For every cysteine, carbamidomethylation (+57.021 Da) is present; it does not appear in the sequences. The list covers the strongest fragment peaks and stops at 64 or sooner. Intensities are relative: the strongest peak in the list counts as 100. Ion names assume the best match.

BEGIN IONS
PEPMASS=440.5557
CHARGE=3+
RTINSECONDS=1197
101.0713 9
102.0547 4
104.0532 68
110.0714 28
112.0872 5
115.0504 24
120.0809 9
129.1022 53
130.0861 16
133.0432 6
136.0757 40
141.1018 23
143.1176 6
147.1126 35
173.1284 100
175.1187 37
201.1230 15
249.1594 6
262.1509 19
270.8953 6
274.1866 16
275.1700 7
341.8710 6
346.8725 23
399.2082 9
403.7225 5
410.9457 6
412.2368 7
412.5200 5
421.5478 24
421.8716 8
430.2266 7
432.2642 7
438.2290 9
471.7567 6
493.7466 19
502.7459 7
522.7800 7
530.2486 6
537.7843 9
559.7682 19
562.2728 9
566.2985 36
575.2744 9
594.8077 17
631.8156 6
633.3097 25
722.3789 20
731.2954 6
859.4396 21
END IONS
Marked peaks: 104.05: immonium M, 129.10: y1-18, 147.11: y1, 110.07: immonium H, 859.44: y8, 722.38: y7, 262.15: y5^2+, 594.81: y10^2+, 130.09: y1-17, 201.12: y2-17, 101.07: immonium Q, 120.08: immonium F, 275.17: y3, 430.23: y8^2+
Best candidate: MSK[+114.0429]HAQTFGAK [high]
Modifications: a diglycine remnant of ubiquitin on K3
Monoisotopic mass: 1318.6452 Da
Precursor error: +0.1 ppm
Share of listed intensity explained: 37%
Cleavages seen: 6 of 10
Precursor neutral mass: 1318.645 Da

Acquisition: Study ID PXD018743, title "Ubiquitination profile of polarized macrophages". Species of origin: Mus musculus. Urea lysis, DTT reduction, iodoacetamide alkylation, trypsin digestion, C18 desalting, K-ε-GG antibody enrichment (PTMScan); nanoLC on 30 cm C18 column, Q Exactive Plus data-dependent top 10, positive mode. Conditions of this sample: material: macrophages; treatment: lipopolysaccharide; extract: K-ε-GG ubiquitin remnant peptide enrichment. The protease here was trypsin. Fragmentation = HCD.